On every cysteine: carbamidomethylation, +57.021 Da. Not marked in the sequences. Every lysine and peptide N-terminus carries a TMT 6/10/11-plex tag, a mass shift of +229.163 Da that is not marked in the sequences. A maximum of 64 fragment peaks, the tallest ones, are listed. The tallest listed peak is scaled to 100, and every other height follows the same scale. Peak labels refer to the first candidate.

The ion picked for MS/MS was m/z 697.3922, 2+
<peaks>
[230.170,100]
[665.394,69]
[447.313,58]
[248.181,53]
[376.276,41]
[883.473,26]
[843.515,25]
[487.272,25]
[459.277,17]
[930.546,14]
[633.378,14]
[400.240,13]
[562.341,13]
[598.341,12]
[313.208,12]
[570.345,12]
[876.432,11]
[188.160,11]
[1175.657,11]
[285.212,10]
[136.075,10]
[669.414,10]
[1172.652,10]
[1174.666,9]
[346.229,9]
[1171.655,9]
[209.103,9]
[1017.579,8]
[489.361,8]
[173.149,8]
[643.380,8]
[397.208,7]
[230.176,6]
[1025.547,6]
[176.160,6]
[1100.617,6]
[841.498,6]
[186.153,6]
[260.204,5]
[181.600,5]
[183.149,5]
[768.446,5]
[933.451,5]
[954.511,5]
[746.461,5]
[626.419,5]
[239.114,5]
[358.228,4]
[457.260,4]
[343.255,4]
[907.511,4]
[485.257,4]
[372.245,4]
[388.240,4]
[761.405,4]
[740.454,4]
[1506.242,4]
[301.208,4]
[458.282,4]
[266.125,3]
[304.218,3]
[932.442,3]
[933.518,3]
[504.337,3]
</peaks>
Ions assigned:
* 376.28 = y1
* 447.31 = y2
* 562.34 = y3
* 633.38 = y4
* 746.46 = y5
* 843.52 = y6
* 930.55 = y7
* 1017.58 = y8
* 761.41 = b5
* 457.26 = y7-NH3(2+)
* 400.24 = b2-CH4SO
* 487.27 = b3-CH4SO
* 768.45 = b6-CH4SO
* 883.47 = b7-CH4SO
* 954.51 = b8-CH4SO
* 665.39 = parent-CH4SO(2+)
* 397.21 = internal PLAD
* 230.17 = whole tag
Likeliest peptide: M(ox)SSPLADAK (0.99)
Theoretical neutral mass: 1392.7688 Da
Mass error: +0.7 ppm
Intensity explained: 55%
Bonds covered: 8 of 8
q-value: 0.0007
Neutral mass: 1392.770 Da
Stretches of unproven order: none

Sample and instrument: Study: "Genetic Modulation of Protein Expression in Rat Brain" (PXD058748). The sample is from Rattus norvegicus. Recorded for this sample: material: whole brain. The proteins underwent trypsin digestion. MS2 spectra: HCD, acquired on Orbitrap Fusion.